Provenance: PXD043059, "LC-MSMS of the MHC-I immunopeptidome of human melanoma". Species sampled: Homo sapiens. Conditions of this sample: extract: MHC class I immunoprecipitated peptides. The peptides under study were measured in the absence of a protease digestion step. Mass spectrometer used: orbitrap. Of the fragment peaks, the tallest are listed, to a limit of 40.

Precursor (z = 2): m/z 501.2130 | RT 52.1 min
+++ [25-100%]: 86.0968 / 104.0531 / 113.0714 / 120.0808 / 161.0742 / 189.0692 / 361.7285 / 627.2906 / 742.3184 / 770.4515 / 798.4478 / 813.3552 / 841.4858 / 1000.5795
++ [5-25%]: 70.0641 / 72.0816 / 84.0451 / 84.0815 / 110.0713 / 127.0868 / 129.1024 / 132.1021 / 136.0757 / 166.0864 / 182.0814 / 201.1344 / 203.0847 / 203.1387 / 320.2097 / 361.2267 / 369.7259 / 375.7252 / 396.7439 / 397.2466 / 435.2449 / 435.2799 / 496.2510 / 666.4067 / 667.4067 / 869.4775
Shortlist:
1. GMADMTRGY, 0.99
Mods: none
Calculated mass: 1000.4106 Da
Precursor error: +0.8 ppm
Bond coverage: 5 of 8
Measured neutral mass: 1000.411 Da
Order taken from the database: G1-M2, T6-G8
Peaks accounted for: 104.05 (imm M); 136.08 (imm Y); 161.07 (a2); 182.08 (y1); 189.07 (b2); 496.25 (y4); 627.29 (y5); 742.32 (y6); 813.36 (y7)